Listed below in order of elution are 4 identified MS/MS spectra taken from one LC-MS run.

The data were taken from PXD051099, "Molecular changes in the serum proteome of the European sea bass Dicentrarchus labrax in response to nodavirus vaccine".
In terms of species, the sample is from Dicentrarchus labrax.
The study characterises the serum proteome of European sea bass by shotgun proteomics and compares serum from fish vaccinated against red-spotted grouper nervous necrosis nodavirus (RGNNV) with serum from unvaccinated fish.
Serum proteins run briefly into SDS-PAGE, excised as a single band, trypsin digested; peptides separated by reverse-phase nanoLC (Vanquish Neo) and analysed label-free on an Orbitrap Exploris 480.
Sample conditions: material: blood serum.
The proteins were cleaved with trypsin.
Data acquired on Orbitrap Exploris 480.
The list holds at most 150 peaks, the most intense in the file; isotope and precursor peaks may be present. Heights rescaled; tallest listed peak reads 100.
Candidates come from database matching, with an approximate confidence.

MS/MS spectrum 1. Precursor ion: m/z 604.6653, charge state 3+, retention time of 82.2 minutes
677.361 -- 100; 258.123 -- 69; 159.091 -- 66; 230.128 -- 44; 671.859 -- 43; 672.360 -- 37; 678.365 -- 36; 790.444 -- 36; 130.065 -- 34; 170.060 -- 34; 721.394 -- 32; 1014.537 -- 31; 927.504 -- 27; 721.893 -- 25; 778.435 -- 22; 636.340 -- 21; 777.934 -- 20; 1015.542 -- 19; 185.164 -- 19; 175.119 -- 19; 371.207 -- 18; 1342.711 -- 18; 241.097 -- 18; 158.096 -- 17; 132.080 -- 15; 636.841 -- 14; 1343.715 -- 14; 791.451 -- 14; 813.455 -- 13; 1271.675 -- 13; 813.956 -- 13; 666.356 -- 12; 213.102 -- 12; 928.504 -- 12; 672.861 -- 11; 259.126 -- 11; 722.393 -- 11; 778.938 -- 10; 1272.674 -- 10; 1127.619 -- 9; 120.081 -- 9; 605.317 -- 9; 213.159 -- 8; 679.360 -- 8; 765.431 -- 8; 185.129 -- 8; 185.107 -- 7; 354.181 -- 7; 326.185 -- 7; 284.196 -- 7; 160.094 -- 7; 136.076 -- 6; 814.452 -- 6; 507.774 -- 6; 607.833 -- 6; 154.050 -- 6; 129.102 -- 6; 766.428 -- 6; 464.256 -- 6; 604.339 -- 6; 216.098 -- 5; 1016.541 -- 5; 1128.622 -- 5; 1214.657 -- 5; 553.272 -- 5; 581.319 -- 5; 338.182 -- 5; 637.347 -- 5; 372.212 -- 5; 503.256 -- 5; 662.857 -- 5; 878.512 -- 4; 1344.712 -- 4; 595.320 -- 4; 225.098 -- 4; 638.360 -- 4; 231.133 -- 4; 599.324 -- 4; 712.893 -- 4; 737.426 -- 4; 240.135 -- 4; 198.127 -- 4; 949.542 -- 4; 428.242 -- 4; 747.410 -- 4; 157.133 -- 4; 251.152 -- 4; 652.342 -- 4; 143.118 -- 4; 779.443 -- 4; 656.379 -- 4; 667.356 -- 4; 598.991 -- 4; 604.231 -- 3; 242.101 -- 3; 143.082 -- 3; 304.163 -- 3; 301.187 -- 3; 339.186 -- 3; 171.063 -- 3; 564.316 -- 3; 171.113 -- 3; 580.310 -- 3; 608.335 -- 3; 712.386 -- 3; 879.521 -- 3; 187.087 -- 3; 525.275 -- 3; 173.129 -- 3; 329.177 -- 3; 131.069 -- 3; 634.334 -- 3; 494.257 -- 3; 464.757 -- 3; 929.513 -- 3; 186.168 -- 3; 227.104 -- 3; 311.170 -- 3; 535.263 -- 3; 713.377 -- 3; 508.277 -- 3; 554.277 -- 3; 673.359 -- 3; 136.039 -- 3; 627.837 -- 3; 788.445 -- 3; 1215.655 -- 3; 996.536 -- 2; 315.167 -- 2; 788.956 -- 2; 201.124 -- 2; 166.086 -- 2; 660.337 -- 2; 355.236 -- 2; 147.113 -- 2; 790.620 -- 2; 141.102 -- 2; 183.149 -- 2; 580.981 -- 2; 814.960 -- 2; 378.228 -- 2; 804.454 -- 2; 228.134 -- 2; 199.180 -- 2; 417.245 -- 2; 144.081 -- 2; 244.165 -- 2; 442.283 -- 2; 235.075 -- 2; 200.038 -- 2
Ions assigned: y(5) 677.361; b(2) 258.123; W immonium 159.091; a(2) 230.128; y(12)++ 671.859; y(12)++ isotope 672.360; y(5) isotope 678.365; y(6) 790.444; y(13)++ 721.394; y(8) 1014.537; y(7) 927.504; y(13)++ isotope 721.893; y(14)++ isotope 778.435; y(11)++ 636.340; y(14)++ 777.934; y(8) isotope 1015.542; internal LV-CO 185.164; y(1) 175.119; b(3) 371.207; y(12) 1342.711; y(11)++ isotope 636.841; y(12) isotope 1343.715; y(6) isotope 791.451; y(15)++ 813.455; y(11) 1271.675; y(15)++ isotope 813.956; y(7) isotope 928.504; y(12)++ 2nd isotope 672.861; b(2) isotope 259.126; y(13)++ 2nd isotope 722.393; y(14)++ 2nd isotope 778.938; y(11) isotope 1272.674; y(9) 1127.619; internal LV 213.159; internal AL 185.129; internal ALV 284.196; W immonium isotope 160.094; Y immonium 136.076; y(15)++ 2nd isotope 814.452; y(8)++ 507.774; y(10)++ 607.833; y(7)++ 464.256; internal AGS 216.098; y(8) 2nd isotope 1016.541; y(9) isotope 1128.622; y(10) 1214.657; internal LSH 338.182; y(11)++ 2nd isotope 637.347; b(3) isotope 372.212; y(12)-H2O++ 662.857; y(12) 2nd isotope 1344.712; internal SH 225.098; a(2) isotope 231.133; p-NH3+++ isotope 599.324; y(13)-H2O++ isotope 712.893; internal AL-CO 157.133; internal HL 251.152; internal VA-CO 143.118; y(14)++ 3rd isotope 779.443; p-NH3+++ 598.991; y(2) 304.163; y(9)++ 564.316; internal VA 171.113; y(4) 580.310; y(10)++ isotope 608.335; y(13)-H2O++ 712.386; internal SL-CO 173.129; y(7)++ isotope 464.757; y(7) 2nd isotope 929.513; internal LV-CO isotope 186.168; y(8)++ isotope 508.277; y(12)++ 3rd isotope 673.359; y(10) isotope 1215.655; internal VAGS 315.167; internal SL 201.124; y(5)-NH3 660.337; internal ALVA 355.236; y(15)++ 3rd isotope 814.960; y(15)-H2O++ 804.454; internal VAG 228.134; y(3) 417.245
Suggested sequence: WALVAGSLSHLPYLER - 0.99

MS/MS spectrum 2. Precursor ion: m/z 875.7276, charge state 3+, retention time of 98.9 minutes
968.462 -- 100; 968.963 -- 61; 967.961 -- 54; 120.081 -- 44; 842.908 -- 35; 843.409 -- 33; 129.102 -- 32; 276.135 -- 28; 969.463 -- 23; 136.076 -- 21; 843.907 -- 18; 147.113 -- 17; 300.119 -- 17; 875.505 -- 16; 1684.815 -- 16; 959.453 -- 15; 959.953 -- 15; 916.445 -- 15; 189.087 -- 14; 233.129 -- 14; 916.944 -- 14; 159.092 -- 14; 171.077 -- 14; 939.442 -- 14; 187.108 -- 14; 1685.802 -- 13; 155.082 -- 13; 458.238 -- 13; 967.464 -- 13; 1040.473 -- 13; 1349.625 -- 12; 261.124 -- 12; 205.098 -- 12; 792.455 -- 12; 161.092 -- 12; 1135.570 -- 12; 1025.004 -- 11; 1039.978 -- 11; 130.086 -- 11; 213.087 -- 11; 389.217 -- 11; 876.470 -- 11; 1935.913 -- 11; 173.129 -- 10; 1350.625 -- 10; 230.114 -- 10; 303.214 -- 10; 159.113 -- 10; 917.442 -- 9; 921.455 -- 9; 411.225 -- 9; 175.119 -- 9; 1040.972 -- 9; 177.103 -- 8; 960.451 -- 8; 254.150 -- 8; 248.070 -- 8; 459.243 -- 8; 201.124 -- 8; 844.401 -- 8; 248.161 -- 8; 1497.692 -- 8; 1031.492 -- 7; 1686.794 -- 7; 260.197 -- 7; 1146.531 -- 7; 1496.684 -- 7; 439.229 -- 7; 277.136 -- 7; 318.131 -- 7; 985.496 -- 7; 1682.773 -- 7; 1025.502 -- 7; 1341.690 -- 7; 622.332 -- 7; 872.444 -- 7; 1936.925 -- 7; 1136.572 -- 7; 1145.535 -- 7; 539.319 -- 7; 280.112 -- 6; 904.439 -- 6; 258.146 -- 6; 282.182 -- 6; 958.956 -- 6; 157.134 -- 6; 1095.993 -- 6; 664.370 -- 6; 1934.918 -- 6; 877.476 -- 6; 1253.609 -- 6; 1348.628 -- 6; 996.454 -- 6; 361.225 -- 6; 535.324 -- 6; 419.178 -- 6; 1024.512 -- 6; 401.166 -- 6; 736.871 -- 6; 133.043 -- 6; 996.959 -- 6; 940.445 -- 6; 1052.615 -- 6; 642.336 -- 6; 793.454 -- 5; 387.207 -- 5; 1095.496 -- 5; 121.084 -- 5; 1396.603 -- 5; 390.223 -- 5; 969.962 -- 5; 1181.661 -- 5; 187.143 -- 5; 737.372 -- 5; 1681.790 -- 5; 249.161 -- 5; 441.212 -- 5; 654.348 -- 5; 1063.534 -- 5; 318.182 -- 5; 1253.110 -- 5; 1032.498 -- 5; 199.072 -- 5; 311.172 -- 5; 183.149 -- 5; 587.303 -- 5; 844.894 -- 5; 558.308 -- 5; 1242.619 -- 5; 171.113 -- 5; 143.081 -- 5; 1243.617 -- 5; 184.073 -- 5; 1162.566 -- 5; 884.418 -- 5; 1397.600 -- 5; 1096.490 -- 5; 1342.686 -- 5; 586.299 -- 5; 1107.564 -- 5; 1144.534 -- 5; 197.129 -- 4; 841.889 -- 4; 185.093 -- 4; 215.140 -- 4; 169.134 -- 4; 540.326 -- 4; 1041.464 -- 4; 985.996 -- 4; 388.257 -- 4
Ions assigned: F immonium 120.081; y(14)++ 842.908; y(14)++ isotope 843.409; y(1)-H2O 129.102; internal FGA 276.135; y(14)++ 2nd isotope 843.907; y(1) 147.113; b(3)-H2O 300.119; y(14) 1684.815; y(15)++ 916.445; b(2) 189.087; y(15)++ isotope 916.944; b(2)-H2O 171.077; y(17)++ isotope 1040.473; y(7) 792.455; a(2) 161.092; y(17)++ 1039.978; y(1)-NH3 130.086; internal FGAI 389.217; y(15)++ 2nd isotope 917.442; y(17)++ 2nd isotope 1040.972; y(14)++ 3rd isotope 844.401; y(2) 260.197; internal FGA isotope 277.136; b(3) 318.131; y(11) 1341.690; y(19)-H2O++ 1145.535; y(18)-NH3++ isotope 1095.993; y(6) 664.370; y(16)++ 996.454; y(5) 535.324; b(4) 419.178; b(4)-H2O 401.166; y(12)++ 736.871; C(cam) immonium 133.043; y(16)++ isotope 996.959; y(9) 1052.615; y(7) isotope 793.454; y(18)-NH3++ 1095.496; F immonium isotope 121.084; internal FGAI isotope 390.223; y(10) 1181.661; y(12)++ isotope 737.372; y(18)-NH3++ 2nd isotope 1096.490; y(11) isotope 1342.686; y(4) 388.257
Suggested sequence: TSETQSC(cam)FPDMC(cam)EFLKEFGAIK - 0.99
Another precursor seems to contribute: VSIGFAIPGVGQFGFNFNDDKYTK [z=3] - b(2) 187.108; y(2) 248.161; y(3) 411.225; y(4) 539.319; y(5) 654.348; y(9) 1144.534

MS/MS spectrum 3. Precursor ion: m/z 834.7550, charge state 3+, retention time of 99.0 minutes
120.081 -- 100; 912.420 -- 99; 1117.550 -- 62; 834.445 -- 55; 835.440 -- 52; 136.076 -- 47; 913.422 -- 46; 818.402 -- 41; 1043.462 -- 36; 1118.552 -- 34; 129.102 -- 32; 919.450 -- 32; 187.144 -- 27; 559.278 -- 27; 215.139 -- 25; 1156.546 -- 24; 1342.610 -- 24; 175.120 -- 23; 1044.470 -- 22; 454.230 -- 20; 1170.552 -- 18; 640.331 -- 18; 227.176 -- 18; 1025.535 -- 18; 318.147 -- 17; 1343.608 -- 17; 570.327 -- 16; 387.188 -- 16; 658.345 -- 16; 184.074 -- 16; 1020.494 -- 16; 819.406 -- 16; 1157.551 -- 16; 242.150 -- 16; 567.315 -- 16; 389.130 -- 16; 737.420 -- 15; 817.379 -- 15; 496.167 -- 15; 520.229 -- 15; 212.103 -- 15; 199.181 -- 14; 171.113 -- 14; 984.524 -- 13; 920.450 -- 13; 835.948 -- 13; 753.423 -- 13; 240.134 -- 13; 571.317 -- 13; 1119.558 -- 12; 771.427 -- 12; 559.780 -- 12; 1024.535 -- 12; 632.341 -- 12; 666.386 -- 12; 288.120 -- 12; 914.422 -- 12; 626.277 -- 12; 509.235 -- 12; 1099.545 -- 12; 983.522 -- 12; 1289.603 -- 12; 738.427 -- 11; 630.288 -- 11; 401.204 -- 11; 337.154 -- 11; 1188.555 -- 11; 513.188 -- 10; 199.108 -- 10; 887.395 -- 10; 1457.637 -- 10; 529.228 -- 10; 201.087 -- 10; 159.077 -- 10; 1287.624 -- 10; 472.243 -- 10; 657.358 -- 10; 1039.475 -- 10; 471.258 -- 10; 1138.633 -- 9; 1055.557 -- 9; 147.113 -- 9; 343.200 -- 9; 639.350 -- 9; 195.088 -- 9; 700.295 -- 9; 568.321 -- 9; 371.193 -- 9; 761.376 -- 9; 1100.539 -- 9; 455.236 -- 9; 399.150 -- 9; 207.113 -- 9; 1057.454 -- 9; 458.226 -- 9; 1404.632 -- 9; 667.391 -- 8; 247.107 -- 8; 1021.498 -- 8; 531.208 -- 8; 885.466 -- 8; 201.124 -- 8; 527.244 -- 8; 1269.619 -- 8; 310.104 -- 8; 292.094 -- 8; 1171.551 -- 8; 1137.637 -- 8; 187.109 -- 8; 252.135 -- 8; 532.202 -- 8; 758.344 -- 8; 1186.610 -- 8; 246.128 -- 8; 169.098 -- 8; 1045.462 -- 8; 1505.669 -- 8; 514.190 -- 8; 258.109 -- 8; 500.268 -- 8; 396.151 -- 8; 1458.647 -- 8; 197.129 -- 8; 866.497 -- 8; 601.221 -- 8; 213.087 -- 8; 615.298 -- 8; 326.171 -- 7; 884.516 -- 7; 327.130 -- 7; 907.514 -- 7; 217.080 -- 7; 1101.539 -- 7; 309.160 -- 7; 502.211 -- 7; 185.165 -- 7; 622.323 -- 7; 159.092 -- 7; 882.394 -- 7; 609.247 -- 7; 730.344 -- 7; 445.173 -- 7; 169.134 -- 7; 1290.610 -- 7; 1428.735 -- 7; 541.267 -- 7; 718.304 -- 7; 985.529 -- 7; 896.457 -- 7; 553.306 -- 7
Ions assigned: y(10) 1117.550; y(7) 818.402; y(10) isotope 1118.552; y(8) 919.450; y(10)++ 559.278; y(1) 175.120; b(7)-H2O 640.331; internal LTDG 387.188; b(7) 658.345; y(9) 1020.494; y(7) isotope 819.406; internal TDGD 389.130; y(8) isotope 920.450; b(8)-H2O 753.423; y(10) 2nd isotope 1119.558; b(8) 771.427; y(10)++ isotope 559.780; y(5) 632.341; internal TGE 288.120; y(10)-H2O 1099.545; y(12) 1289.603; a(2) 159.077; y(6) 761.376; y(10)-H2O isotope 1100.539; internal ETNL 458.226; y(13) 1404.632; y(9) isotope 1021.498; b(6)-H2O 527.244; y(14) 1505.669; b(9)-H2O 866.497; b(9) 884.516; b(4)-H2O 327.130; y(10)-H2O 2nd isotope 1101.539; y(12) isotope 1290.610
Suggested sequence: EGSASILILLTDGDPTTGETNLER - 0.98
Another precursor seems to contribute: NPDGELMPWC(cam)FFR [z=2] - b(2) 212.103; b(6) 626.277; y(6) 912.420; y(7) 1043.462; y(8) 1156.546; y(10) 1342.610; y(11) 1457.637

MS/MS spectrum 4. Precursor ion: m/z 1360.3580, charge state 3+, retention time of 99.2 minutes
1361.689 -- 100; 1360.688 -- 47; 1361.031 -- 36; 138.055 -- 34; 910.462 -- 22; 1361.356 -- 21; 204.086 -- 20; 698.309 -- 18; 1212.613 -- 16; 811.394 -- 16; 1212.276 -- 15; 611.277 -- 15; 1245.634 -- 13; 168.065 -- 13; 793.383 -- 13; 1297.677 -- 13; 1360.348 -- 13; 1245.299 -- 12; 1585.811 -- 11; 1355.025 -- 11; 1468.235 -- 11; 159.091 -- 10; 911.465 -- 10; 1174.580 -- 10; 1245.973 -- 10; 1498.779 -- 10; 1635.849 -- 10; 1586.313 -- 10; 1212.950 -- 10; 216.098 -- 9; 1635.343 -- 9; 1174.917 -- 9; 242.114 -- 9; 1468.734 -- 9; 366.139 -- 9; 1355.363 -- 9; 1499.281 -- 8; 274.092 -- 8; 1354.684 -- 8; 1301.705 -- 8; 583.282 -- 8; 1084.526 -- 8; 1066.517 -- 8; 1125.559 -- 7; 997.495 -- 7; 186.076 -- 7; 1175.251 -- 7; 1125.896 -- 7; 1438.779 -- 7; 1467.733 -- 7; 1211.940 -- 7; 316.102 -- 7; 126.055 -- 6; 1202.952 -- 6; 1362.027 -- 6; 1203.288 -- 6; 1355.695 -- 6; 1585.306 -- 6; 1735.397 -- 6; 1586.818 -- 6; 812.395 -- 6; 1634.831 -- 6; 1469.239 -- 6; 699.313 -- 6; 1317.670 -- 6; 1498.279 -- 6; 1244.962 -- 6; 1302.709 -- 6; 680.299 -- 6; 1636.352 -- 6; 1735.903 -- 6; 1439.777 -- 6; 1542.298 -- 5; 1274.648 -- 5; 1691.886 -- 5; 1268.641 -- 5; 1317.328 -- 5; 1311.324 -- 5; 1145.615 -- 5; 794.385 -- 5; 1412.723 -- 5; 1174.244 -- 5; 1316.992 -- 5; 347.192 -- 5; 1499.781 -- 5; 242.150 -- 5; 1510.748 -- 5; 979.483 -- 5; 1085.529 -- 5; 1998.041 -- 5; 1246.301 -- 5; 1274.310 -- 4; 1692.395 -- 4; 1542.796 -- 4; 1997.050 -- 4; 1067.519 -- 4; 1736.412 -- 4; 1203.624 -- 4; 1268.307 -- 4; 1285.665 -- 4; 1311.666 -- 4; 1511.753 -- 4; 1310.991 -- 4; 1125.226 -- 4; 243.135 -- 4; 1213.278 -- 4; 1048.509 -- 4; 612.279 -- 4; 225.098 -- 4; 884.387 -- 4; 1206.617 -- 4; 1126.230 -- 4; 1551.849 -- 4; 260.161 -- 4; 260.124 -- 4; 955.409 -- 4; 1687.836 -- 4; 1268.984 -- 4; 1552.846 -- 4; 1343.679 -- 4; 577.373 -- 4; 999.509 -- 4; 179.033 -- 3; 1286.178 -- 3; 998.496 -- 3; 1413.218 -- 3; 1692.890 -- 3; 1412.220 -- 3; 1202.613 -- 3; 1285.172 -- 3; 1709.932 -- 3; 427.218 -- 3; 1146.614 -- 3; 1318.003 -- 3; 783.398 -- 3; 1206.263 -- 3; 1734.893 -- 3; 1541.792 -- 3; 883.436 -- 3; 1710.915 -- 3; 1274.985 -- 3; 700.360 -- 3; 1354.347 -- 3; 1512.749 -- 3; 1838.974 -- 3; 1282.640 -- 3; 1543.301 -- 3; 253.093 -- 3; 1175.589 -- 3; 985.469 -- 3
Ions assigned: p+++ isotope 1360.688; p+++ 2nd isotope 1361.031; b(9) 910.462; p+++ 3rd isotope 1361.356; b(7) 698.309; b(8) 811.394; b(6) 611.277; b(8)-H2O 793.383; p+++ 1360.348; y(28)++ isotope 1585.811; p-NH3+++ isotope 1355.025; b(27)++ isotope 1468.235; W immonium 159.091; b(9) isotope 911.465; y(26)++ isotope 1498.779; y(29)++ 2nd isotope 1635.849; y(28)++ 2nd isotope 1586.313; internal SQ 216.098; y(29)++ isotope 1635.343; b(3)-H2O 242.114; b(27)++ 2nd isotope 1468.734; p-NH3+++ 2nd isotope 1355.363; y(26)++ 2nd isotope 1499.281; p-NH3+++ 1354.684; y(11) 1301.705; a(6) 583.282; b(11) 1084.526; b(11)-H2O 1066.517; b(10) 997.495; y(12) 1438.779; b(27)++ 1467.733; p-NH3+++ 3rd isotope 1355.695; y(28)++ 1585.306; y(31)++ isotope 1735.397; y(28)++ 3rd isotope 1586.818; b(8) isotope 812.395; y(29)++ 1634.831; b(27)++ 3rd isotope 1469.239; b(7) isotope 699.313; y(26)++ 1498.279; y(11) isotope 1302.709; b(7)-H2O 680.299; y(29)++ 3rd isotope 1636.352; y(31)++ 2nd isotope 1735.903; y(12) isotope 1439.777; y(27)++ isotope 1542.298; y(10) 1145.615; b(8)-H2O isotope 794.385; y(3) 347.192; y(26)++ 3rd isotope 1499.781; y(2)-H2O 242.150; b(15) 1510.748; b(10)-H2O 979.483; b(11) isotope 1085.529; y(18) isotope 1998.041; y(27)++ 2nd isotope 1542.796; y(18) 1997.050; b(11)-H2O isotope 1067.519; y(31)++ 3rd isotope 1736.412; y(22)++ isotope 1285.665; b(15) isotope 1511.753; y(2)-NH3 243.135; b(6) isotope 612.279; internal HS 225.098; y(13) 1551.849; y(2) 260.161; b(3) 260.124; y(13) isotope 1552.846; y(22)++ 2nd isotope 1286.178; b(10) isotope 998.496; y(22)++ 1285.172; y(15) 1709.932; internal PTLD 427.218; y(10) isotope 1146.614; a(8) 783.398; y(31)++ 1734.893; y(27)++ 1541.792; p-H2O+++ 1354.347; b(15) 2nd isotope 1512.749; y(16) 1838.974; b(13) 1282.640; y(27)++ 3rd isotope 1543.301; internal DH 253.093; b(18)++ 985.469
Suggested sequence: STAVDHSIVSSPTLDC(cam)WLLSAESALHRPLNDFIVSQI - 0.99